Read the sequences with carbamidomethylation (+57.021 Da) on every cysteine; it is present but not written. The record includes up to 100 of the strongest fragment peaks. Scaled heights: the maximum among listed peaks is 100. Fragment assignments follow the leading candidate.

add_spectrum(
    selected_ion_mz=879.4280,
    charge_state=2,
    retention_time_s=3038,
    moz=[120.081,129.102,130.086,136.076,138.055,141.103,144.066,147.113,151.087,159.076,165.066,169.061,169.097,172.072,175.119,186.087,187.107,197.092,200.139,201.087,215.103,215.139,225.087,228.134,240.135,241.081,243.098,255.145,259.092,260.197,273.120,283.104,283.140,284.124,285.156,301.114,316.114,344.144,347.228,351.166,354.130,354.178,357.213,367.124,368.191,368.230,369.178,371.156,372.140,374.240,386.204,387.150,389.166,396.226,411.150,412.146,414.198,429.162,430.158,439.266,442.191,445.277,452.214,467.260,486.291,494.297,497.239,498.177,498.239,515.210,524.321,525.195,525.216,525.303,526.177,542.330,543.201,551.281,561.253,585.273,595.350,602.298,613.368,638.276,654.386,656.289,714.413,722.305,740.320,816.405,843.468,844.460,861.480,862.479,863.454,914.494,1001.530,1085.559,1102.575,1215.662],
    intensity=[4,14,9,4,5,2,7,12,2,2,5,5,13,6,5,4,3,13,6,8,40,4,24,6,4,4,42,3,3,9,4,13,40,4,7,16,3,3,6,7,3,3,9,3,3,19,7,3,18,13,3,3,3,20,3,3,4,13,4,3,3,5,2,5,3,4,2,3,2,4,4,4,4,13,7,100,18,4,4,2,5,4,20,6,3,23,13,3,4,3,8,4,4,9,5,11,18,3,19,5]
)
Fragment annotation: 147.113 [y1], 260.197 [y2], 374.240 [y3], 445.277 [y4], 542.330 [y5], 613.368 [y6], 714.413 [y7], 914.494 [y9], 1001.530 [y10], 1102.575 [y11], 1215.662 [y12], 243.098 [b2], 372.140 [b3], 429.162 [b4], 543.201 [b5], 656.289 [b6], 129.102 [y1-H2O], 130.086 [y1-NH3], 357.213 [y3-NH3], 525.303 [y5-NH3], 225.087 [b2-H2O], 354.130 [b3-H2O], 411.150 [b4-H2O], 525.195 [b5-H2O], 526.177 [b5-NH3], 638.276 [b6-H2O], 215.103 [a2], 344.144 [a3], 515.210 [a5], 141.103 [AP-CO internal], 159.076 [SA internal], 169.097 [AP internal], 172.072 [GN internal], 186.087 [AN internal], 200.139 [NL-CO internal], 201.087 [AE internal], 215.139 [LT internal], 228.134 [NL internal], 240.135 [APA internal], 241.081 [EE-H2O internal], 259.092 [EE internal], 283.104 [EGN-H2O internal], 283.140 [PAN internal], 285.156 [GNL internal], 301.114 [EGN internal], 316.114 [EEG internal], 354.178 [APAN internal], 386.204 [GNLT internal], 389.166 [TSAE internal], 396.226 [PANI internal], 414.198 [EGNL internal], 430.158 [EEGN internal]
Peptide: [+42.0106]-AEEGNLTSAETAPANIK (80%)
Neutral mass: 1756.841 Da

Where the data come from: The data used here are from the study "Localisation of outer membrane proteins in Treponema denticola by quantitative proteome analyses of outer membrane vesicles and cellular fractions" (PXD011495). The material is from Treponema denticola ATCC 35405. Conditions of this sample: strain: ATCC 35405. The enzyme used for digestion was trypsin. Spectra from Q Exactive.